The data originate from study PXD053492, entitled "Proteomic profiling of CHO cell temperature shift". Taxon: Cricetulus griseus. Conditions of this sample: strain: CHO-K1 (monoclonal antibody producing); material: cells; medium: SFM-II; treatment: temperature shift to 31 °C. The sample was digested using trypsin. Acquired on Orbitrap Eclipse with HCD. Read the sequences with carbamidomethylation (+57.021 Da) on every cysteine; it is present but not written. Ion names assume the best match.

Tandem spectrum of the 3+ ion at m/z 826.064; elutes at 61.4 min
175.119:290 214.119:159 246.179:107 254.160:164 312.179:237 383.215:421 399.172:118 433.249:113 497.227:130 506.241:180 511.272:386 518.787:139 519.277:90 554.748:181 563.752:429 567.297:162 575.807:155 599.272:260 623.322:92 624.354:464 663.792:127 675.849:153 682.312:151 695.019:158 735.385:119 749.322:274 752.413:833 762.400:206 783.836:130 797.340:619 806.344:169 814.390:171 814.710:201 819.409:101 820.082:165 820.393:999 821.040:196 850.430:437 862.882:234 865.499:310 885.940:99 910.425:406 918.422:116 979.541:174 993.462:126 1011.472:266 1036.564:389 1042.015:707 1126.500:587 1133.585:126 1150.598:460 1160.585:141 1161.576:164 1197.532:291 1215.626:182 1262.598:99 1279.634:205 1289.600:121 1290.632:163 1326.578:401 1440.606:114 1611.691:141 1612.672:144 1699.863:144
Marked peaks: y1 +R at 175.12, y2 +H at 312.18, y3 +A at 383.22, y4 +Q at 511.27, y5 +L at 624.35, y6 +Q at 752.41, y7 +I at 865.50, y7²⁺ at 433.25, y8 +N at 979.54, y9 +G at 1036.56, y9²⁺ at 518.79, y10 +N at 1150.60, y10²⁺ at 575.81, y11 +E at 1279.63, y12²⁺ +A at 675.85, b2 +RP at 254.16, b5 +SPE at 567.30, b6 +D at 682.31, b7 +D at 797.34, b7²⁺ at 399.17, b8 +L at 910.43, b9 +T at 1011.47, b9²⁺ at 506.24, b10 +D at 1126.50, b10²⁺ at 563.75, b11 +A at 1197.53, b11²⁺ at 599.27, b12 +E at 1326.58, b12²⁺ at 663.79, b13 +N at 1440.61, b14²⁺ +G at 749.32, b15 +N at 1611.69, b15²⁺ at 806.34, b16²⁺ +I at 862.88, y6-NH3 at 735.39, y10-NH3 at 1133.59, b9-H2O at 993.46, b9-H2O²⁺ at 497.23, b10-H2O²⁺ at 554.75, p-NH3³⁺ at 820.39
First choice: RPSPEDDLTDAENGNIQLQAHR
Confidence: high
Modifications: none; Elemental formula: C101H162N34O39; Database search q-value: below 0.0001; Measured neutral mass: 2475.170 Da; Residues whose order the peaks leave open: R1-P2, S3-E5